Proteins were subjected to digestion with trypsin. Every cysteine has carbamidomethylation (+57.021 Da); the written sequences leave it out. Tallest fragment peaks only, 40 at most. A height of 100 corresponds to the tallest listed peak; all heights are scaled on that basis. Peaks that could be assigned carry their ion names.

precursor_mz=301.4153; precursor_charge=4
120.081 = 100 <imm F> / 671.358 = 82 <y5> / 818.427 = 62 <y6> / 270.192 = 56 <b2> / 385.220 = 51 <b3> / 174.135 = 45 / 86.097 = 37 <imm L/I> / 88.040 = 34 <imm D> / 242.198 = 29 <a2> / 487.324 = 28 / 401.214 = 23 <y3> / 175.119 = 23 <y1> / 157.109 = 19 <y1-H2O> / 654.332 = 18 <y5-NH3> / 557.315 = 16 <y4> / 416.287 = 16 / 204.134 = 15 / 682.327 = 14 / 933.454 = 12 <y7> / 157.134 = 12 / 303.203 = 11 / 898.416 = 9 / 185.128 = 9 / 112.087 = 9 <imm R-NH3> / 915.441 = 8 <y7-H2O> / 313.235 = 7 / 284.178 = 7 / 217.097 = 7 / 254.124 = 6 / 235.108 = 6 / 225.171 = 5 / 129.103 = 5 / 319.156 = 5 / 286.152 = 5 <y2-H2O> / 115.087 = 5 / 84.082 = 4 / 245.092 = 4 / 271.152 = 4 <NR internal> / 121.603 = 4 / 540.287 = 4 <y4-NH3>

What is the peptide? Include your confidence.
RIDFNRPER - secure, 99%

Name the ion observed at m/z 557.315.
It is y4 at m/z 557.315: the last 4 residues (RPER), charge 1+.